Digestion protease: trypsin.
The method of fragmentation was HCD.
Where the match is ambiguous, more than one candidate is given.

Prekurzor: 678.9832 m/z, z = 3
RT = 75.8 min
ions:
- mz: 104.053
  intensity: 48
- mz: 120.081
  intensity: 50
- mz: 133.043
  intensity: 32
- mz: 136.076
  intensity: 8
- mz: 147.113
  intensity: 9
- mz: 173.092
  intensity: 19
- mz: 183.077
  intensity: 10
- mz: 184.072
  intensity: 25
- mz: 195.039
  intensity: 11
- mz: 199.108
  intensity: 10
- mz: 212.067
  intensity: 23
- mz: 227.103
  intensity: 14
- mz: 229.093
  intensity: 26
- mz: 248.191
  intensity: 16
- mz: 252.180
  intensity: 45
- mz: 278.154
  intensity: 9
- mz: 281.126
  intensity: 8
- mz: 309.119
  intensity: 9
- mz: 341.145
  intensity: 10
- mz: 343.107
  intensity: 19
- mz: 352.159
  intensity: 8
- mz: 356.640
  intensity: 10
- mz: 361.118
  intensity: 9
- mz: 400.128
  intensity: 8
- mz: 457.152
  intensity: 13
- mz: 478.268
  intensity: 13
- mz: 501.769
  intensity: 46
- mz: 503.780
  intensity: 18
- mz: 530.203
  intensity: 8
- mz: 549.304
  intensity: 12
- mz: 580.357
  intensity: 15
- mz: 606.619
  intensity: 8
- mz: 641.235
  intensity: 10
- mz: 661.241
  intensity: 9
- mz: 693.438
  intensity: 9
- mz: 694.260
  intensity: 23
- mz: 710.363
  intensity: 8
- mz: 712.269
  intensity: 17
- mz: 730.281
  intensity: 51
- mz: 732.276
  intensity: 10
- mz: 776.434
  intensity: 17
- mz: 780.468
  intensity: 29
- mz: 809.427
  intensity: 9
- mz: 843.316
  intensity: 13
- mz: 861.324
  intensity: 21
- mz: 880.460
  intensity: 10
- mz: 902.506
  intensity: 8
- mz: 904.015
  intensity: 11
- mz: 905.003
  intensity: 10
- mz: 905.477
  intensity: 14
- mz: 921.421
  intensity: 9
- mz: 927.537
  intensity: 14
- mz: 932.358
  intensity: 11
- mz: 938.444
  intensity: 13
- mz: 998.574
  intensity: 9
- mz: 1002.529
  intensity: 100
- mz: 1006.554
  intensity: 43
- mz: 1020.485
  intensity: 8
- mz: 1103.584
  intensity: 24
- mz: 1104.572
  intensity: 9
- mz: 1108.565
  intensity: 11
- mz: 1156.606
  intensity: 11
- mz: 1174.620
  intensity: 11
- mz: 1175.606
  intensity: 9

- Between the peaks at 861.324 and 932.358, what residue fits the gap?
  Here the gap is 71.034, a match for alanine (A) with its residue mass of 71.037.

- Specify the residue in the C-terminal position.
  Residue: lysine (K).

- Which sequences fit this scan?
  EAC(+57.02)GGPSAMATPENLASLMK
Posterior probability: 99%

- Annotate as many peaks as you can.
  147.11	y1 +K
278.15	y2 +M
478.27	y4 +SL
549.30	y5 +A
776.43	y7 +NL
905.48	y8 +E
1002.53	y9 +P
501.77	y9++
1103.58	y10 +T
1174.62	y11 +A
361.12	b3 +EAC(+57.02)
730.28	b8
861.32	b9 +M
932.36	b10 +A
1156.61	y11-H2O
183.08	b2-H2O
343.11	b3-H2O
400.13	b4-H2O
457.15	b5-H2O
641.24	b7-H2O
712.27	b8-H2O
843.32	b9-H2O
173.09	a2
199.11	int(TP)
227.10	int(PE)
341.15	int(PEN)
104.05	imm. M
133.04	imm. C(cam)

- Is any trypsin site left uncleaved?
  Missed sites: 0.